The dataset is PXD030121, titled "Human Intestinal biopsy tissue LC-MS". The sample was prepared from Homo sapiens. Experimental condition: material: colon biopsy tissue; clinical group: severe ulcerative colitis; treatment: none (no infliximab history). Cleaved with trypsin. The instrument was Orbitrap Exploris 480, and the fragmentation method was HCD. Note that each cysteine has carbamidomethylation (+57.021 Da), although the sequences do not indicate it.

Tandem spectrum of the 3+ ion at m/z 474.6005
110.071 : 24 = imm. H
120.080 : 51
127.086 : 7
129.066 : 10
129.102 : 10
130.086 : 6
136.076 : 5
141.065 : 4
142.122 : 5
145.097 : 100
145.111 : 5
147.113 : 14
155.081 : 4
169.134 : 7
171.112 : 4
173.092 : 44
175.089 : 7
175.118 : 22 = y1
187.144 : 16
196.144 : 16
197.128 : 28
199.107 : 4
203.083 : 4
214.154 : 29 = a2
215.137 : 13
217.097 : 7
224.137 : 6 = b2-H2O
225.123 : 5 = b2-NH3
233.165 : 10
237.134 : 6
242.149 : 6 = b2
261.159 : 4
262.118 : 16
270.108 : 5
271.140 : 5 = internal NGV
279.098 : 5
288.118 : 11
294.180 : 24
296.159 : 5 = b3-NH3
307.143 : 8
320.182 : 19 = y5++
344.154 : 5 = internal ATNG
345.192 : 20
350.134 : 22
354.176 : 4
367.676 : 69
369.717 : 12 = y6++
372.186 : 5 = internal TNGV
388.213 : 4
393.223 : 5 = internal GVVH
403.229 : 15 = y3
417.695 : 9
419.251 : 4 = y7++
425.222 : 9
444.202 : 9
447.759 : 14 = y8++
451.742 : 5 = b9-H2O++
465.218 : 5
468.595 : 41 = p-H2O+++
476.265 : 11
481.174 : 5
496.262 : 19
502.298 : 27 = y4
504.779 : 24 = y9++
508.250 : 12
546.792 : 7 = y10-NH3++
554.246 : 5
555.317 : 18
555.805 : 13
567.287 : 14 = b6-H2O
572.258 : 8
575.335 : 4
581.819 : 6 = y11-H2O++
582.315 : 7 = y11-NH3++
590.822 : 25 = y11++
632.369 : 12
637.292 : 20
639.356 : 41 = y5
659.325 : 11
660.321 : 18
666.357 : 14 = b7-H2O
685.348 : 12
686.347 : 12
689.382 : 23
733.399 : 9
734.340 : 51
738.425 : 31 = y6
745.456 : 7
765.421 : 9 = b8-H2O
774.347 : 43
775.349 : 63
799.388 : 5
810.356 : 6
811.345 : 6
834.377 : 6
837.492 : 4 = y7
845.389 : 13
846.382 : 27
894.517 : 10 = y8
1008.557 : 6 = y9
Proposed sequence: QIATNGVVHVIDR 99%
Mods: none
Formula: C61H104N20O19
Precursor mass error: +0.7 ppm
Share of listed intensity explained: 30%
Cleavages seen: 9 of 12
From protein: Periostin (POSTN, Q15063)
Residues: 216-228
Organism: Homo sapiens
Measured neutral mass: 1420.780 Da
Order taken from the database: Q1-I2, A3-T4, I11-D12